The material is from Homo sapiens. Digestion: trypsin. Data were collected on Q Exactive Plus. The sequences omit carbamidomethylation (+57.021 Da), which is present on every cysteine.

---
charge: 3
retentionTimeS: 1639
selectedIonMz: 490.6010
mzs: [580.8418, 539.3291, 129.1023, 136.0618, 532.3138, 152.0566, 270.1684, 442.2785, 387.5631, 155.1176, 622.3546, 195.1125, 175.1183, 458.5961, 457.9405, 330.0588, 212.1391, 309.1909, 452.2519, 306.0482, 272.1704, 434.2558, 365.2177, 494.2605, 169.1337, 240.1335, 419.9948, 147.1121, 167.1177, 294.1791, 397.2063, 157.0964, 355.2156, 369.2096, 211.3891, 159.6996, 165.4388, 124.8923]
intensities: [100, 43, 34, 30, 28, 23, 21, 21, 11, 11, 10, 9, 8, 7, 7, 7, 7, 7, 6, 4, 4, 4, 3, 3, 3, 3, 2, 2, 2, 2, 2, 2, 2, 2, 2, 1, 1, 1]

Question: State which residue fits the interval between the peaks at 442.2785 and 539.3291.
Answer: With a residue mass of 97.0528, proline (P) matches the gap of 97.0506.

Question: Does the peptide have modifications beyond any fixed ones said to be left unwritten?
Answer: Yes. Reportable: phosphorylation on T1.

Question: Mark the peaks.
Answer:
175.1183,y1
442.2785,y4
539.3291,y5
270.1684,y5^2
434.2558,y8^2
532.3138,y10^2
355.2156,y10^3
580.8418,y11^2
387.5631,y11^3
212.1391,b2-H3PO4
309.1909,b3-H3PO4
457.9405,parent-H3PO4^3
167.1177,int. PP-CO
195.1125,int. PP
294.1791,int. PPV
365.2177,int. PPVA
397.2063,int. PVAE
452.2519,int. EKPP
494.2605,int. PPVAE
622.3546,int. PPVAEK

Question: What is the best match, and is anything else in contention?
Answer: T(ph)KPPVAEKPPVAR
How sure: very strong